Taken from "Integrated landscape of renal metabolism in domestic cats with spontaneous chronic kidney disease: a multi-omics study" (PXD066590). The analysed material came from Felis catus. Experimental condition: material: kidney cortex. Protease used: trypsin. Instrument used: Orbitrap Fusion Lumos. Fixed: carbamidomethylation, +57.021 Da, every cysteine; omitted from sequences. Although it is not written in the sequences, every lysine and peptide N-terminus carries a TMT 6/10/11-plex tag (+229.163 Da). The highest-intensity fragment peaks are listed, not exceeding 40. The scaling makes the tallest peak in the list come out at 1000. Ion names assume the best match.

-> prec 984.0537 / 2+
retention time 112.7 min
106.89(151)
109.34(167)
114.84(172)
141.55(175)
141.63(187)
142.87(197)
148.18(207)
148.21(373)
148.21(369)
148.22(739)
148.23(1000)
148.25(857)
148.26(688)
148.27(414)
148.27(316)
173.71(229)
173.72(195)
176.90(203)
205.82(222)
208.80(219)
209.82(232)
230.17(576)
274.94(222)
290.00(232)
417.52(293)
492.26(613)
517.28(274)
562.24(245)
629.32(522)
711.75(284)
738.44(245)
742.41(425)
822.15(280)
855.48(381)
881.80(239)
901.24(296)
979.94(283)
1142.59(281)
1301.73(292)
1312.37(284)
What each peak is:
mz,ion
492.26,b2 +FD
629.32,b3 +H
742.41,b4 +I
855.48,b5 +L
230.17,cleaved tag
Best match: FDHILYTGSTAVGK
Chance of being right: 0.90
Mods: only the fixed ones | Precursor mass error: -0.1 ppm | Bonds covered: 4 of 13 | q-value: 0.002 | From protein: Aldehyde dehydrogenase (ALDH3A2, A0ABI7XY13) | Location: 178-191 | Species: Felis catus | Stretches of unproven order: F1-D2, Y6-K14